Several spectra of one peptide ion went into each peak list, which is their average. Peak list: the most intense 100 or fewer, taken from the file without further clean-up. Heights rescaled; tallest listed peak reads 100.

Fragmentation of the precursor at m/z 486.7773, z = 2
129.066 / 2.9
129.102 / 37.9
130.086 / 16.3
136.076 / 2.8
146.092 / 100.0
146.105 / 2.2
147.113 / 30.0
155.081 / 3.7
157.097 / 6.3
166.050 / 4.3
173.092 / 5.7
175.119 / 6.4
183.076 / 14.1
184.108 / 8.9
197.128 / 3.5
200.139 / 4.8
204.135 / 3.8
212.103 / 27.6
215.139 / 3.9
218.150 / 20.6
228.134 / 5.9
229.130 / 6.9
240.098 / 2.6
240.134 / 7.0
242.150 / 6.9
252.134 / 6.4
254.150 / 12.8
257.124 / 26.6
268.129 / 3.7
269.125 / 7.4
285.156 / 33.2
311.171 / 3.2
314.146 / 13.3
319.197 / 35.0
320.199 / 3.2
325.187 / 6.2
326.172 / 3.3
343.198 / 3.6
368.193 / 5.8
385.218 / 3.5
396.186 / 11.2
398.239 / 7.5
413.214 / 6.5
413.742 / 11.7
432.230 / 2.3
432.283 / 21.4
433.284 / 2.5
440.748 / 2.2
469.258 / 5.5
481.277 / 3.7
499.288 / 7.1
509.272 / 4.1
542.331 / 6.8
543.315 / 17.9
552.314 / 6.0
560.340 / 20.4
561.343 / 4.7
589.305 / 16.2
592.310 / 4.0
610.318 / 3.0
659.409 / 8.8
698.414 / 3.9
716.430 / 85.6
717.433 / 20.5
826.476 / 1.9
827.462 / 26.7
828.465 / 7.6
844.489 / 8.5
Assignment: [Carbamidomethyl]-AQGVQLTAK
ID confidence: 99%
Modifications: carbamidomethylation on the N-terminus
Elemental formula: C41H73N13O14
Share of listed intensity explained: 67%
Backbone bonds with an ion: 8 of 8
Source protein: Outer membrane protein A (ompA, P0A910)
Position in protein: 95-103
Protein's organism: Escherichia coli
Order taken from the database: none
Annotated peaks: 129.07: b1, 129.10: y1-H2O, 130.09: y1-NH3, 147.11: y1, 155.08: int(TA-H2O), 157.10: int(GV), 173.09: int(TA), 197.13: int(LT-H2O), 200.14: y2-H2O, 215.14: int(LT), 218.15: y2, 228.13: int(VQ), 229.13: a2, 240.10: b2-NH3, 242.15: int(QL), 257.12: b2, 285.16: int(QGV), 314.15: b3, 319.20: y3, 320.20: y3+i, 325.19: int(QLT-H2O), 343.20: int(QLT), 385.22: a4, 396.19: b4-NH3, 398.24: int(GVQL), 413.21: b4, 413.74: y8-H2O^2, 432.28: y4, 433.28: y4+i, 542.33: y5-H2O, 543.32: y5-NH3, 560.34: y5, 561.34: y5+i, 659.41: y6, 698.41: y7-H2O, 716.43: y7, 717.43: y7+i, 826.48: y8-H2O, 827.46: y8-NH3, 828.47: y8-NH3+i, 844.49: y8

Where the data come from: Source species: Escherichia coli. The method of fragmentation was HCD.